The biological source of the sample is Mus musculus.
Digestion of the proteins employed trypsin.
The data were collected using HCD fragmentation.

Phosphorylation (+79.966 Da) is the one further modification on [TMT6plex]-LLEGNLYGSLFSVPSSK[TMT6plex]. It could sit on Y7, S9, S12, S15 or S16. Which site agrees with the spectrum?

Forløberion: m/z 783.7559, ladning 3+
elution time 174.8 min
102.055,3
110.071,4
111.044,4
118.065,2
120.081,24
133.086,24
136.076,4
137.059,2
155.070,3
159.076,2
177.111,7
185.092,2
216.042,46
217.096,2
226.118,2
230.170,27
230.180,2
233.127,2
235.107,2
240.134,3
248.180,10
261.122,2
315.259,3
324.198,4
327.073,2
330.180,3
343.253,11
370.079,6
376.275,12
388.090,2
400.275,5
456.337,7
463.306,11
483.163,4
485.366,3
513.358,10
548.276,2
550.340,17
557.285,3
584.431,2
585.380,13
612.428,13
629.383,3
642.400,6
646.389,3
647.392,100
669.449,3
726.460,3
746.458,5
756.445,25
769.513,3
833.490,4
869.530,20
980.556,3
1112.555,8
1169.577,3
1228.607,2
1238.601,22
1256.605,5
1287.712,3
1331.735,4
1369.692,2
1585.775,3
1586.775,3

A fit to b(7) at 1112.555 and b(8) at 1169.577 is obtained with Y7 and not with S9. y(6) at 833.490, b(7) at 1112.555 and b(9) at 1256.605: consistent with Y7, not with S12. Supporting ion data: y(3) at 550.340, y(4) at 647.392 and b(7) at 1112.555. Fit: Y7, not S15. The site turns out to be Y7: [TMT6plex]-LLEGNLY[Phospho]GSLFSVPSSK[TMT6plex].

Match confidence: high
Fragment matches: [(102.055, "imm. E"), (120.081, "imm. F"), (136.076, "imm. Y"), (185.092, "internal PS"), (216.042, "imm. Y(ph)"), (217.096, "internal FS-H2O"), (230.170, "tag ion"), (235.107, "internal FS"), (315.259, "a(1)"), (324.198, "y(4)²⁺"), (343.253, "b(1)"), (370.079, "internal Y[Phospho]GS-H2O"), (376.275, "y(1)"), (388.090, "internal Y[Phospho]GS"), (456.337, "b(2)"), (463.306, "y(2)"), (550.340, "y(3)"), (585.380, "b(3)"), (629.383, "y(4)-H2O"), (642.400, "b(4)"), (647.392, "y(4)"), (746.458, "y(5)"), (756.445, "b(5)"), (833.490, "y(6)"), (869.530, "b(6)"), (980.556, "y(7)"), (1112.555, "b(7)"), (1169.577, "b(8)"), (1228.607, "a(9)"), (1238.601, "b(9)-H2O"), (1256.605, "b(9)"), (1369.692, "b(10)"), (1585.775, "b(12)-H2O"), (1586.775, "b(12)-NH3")]